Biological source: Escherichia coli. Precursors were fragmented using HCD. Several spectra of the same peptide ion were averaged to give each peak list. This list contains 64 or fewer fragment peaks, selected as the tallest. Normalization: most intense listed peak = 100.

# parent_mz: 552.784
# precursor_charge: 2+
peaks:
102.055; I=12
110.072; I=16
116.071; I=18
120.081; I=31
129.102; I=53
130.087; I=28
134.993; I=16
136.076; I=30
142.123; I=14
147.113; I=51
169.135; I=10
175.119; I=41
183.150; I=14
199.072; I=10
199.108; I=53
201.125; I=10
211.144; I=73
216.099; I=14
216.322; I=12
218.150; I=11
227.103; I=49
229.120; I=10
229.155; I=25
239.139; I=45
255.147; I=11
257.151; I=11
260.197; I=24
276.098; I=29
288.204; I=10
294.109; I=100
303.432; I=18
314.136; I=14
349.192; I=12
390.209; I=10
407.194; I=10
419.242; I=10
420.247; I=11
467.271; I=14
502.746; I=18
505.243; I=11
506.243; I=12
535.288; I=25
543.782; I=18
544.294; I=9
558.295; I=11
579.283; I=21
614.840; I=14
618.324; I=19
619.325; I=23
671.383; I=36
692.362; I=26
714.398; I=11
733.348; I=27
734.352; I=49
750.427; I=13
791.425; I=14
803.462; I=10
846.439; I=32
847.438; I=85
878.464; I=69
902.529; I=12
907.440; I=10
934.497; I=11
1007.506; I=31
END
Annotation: [(147.113, "y1 +K"), (218.150, "y2 +A"), (349.192, "y3 +M"), (579.283, "y5 +TE"), (692.362, "y6 +L"), (791.425, "y7 +V"), (878.464, "y8 +S"), (1007.506, "y9 +E"), (227.103, "b2 +PE"), (314.136, "b3 +S"), (129.102, "y1-18"), (130.087, "y1-17"), (201.125, "y2-17"), (199.108, "a2"), (543.782, "p-18^2"), (102.055, "immonium E")]
Ranking:
  PESVLTEMAK (firm)
Modified residues: none; From protein: Oxidoreductase UcpA (ucpA, P37440); Protein positions: 205-214; Taxon: Escherichia coli